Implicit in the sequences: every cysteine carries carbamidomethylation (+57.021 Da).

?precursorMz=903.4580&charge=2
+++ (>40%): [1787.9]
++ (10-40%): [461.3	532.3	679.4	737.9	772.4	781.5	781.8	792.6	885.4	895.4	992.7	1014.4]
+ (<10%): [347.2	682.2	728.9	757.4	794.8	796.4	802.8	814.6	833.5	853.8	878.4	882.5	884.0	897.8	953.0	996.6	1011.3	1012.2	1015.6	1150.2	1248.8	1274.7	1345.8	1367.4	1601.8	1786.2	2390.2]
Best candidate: LMSPEQQSLLFANTAR
Probability correct: 99%
Could also be: none
Formula: C78H128N22O25S
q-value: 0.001
Source protein: Catalase (katA, A0A975BKI2)
Taxon: Desulfonema magnum
Observed mass: 1804.901 Da
Stretches of unproven order: L1-M2, P4-E5, S8-L9, T14-R16
Explained peaks:
347.2	y3
461.3	y4
532.3	y5
679.4	y6
728.9	y13-H2O²⁺
737.9	y13²⁺
772.4	y14-H2O²⁺
781.5	y14²⁺
792.6	y7
796.4	b7-H2O
814.6	b7
895.4	prec-NH3²⁺
992.7	y9
996.6	b9-H2O
1014.4	b9
1248.8	y11
1274.7	b11
1345.8	b12

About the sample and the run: Sample species: Desulfonema magnum str. Montpellier. Conditions of this sample: material: cells; medium: fumarate; extract: whole-cell lysate, in-solution tryptic digest (shotgun). The enzyme used for digestion was trypsin. Mass spectrometer used: Bruker Daltonics amaZon series. The fragment scans are low resolution (about ±0.5 m/z).